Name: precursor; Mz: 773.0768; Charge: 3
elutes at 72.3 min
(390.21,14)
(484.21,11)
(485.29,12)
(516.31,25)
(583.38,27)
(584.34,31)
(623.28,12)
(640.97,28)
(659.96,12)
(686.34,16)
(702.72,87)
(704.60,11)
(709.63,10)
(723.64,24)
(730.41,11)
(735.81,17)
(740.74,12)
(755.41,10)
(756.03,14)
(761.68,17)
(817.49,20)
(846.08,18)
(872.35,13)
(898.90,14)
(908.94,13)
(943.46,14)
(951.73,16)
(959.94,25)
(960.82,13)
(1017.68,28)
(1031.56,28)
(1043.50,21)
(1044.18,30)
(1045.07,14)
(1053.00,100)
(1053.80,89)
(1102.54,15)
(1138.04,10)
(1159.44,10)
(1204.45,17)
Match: IVADTKDELKEEETNVITAAK, 0.90
PTMs: none
Error: +1.1 ppm
Bond coverage: 9 of 20
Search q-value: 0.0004
Protein's organism: Eubacterium maltosivorans
Order taken from the database: T5-E8, L9-K10, T14-I17, T18-K21
Labelled peaks:
  390.21 y4
  817.49 y8
  1204.45 y11
  723.64 y13(2+)
  959.94 y17(2+)
  1017.68 y18(2+)
  1053.00 y19(2+)
  702.72 y19(3+)
  1102.54 y20(2+)
  872.35 b8
  686.34 b12(2+)
  485.29 y5-H2O
  584.34 y6-H2O
  1044.18 y19-H2O(2+)
  898.90 b16-H2O(2+)

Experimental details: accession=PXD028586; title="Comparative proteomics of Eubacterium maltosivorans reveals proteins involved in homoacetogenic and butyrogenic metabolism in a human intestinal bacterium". Material from Eubacterium maltosivorans was analysed. Sample conditions: material: cells; time: late exponential phase. The digestion used trypsin. Acquired on LTQ Orbitrap with CID. The fragment scans are low resolution (about ±0.5 m/z).